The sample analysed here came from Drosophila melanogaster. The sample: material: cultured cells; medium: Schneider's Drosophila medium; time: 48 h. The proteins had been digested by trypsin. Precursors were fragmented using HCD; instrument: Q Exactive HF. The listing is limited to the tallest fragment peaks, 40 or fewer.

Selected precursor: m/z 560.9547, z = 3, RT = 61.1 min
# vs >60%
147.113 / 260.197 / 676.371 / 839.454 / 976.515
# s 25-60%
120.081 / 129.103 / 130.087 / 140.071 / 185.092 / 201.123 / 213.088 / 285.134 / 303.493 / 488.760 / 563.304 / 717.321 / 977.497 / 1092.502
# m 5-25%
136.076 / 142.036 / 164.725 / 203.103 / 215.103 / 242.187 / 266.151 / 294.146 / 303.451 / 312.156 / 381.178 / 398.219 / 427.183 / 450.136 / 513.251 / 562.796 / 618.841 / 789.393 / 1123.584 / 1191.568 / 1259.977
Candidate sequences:
#1 ETVDLFHYLTSDIK (confidence 99%)
Modifications: none; Elemental formula: C77H117N17O25; Explained intensity: 60%; Backbone bonds with an ion: 7 of 13; Source protein: Ubiquitin conjugation factor E4 B (Ube4B, Q9VK44); Taxon: Drosophila melanogaster; Stretches of unproven order: E1-D4, Y8-L9, T10-D12
Peaks accounted for: {"y1 +K": 147.113, "y2 +I": 260.197, "y5 +TSD": 563.304, "y7 +YL": 839.454, "y8 +H": 976.515, "y8(2+)": 488.760, "y9 +F": 1123.584, "y10(2+) +L": 618.841, "y1-H2O": 129.103, "y1-NH3": 130.087, "y2-H2O": 242.187, "b2-H2O": 213.088, "b3-H2O": 312.156, "b4-H2O": 427.183, "a2": 203.103, "int. TV": 201.123, "int. VD": 215.103, "int. FH": 285.134, "int. LFH": 398.219, "int. DLFH": 513.251, "imm(F)": 120.081, "imm(Y)": 136.076}